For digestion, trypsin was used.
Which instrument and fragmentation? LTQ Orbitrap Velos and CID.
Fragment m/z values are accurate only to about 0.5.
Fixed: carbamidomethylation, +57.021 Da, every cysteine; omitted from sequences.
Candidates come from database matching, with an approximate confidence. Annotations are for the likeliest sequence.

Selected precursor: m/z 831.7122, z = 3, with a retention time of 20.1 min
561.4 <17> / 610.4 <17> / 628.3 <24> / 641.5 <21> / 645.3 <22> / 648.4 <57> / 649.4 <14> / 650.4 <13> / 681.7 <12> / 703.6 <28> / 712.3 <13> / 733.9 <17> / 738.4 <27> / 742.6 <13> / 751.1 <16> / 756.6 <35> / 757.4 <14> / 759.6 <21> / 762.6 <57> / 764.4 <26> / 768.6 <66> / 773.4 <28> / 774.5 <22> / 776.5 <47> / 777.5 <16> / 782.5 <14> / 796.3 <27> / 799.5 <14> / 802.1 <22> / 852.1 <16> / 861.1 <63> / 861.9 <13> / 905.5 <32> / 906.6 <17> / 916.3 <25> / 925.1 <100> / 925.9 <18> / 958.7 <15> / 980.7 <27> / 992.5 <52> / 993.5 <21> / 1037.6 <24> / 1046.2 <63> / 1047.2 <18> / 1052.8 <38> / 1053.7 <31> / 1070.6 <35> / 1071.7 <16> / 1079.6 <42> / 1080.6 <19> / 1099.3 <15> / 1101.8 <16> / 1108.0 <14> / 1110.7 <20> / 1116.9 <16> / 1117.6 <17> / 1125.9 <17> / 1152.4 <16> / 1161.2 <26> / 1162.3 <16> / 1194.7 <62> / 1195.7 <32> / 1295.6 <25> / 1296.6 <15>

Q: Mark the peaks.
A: y5 at 561.4, y6 at 648.4, y7 at 776.5, y8 at 905.5, y9 at 992.5, y10 at 1079.6, y11 at 1194.7, y12 at 1295.6, y13^2+ at 712.3, y16^2+ at 861.1, y17^2+ at 925.1, y19^2+ at 1046.2, y20^2+ at 1110.7, y21^2+ at 1161.2, b6 at 645.3, b7 at 773.4, b10 at 1070.6, b6-NH3 at 628.3, b12-H2O^2+ at 641.5, y6 isotope at 649.4, y7 isotope at 777.5, y8 isotope at 906.6, y9 isotope at 993.5, b10 isotope at 1071.7, y10 isotope at 1080.6, y11 isotope at 1195.7, y12 isotope at 1296.6

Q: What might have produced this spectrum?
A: ATTENQKPAEQTDSSEQSSTEPK
Assignment confidence: almost certain
Competing matches: none in contention

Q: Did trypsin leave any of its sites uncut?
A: It has none.

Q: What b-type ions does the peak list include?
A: b6, b7 and b10.

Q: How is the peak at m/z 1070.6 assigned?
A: It is b10 at m/z 1070.6: the first 10 residues (ATTENQKPAE), charge 1+.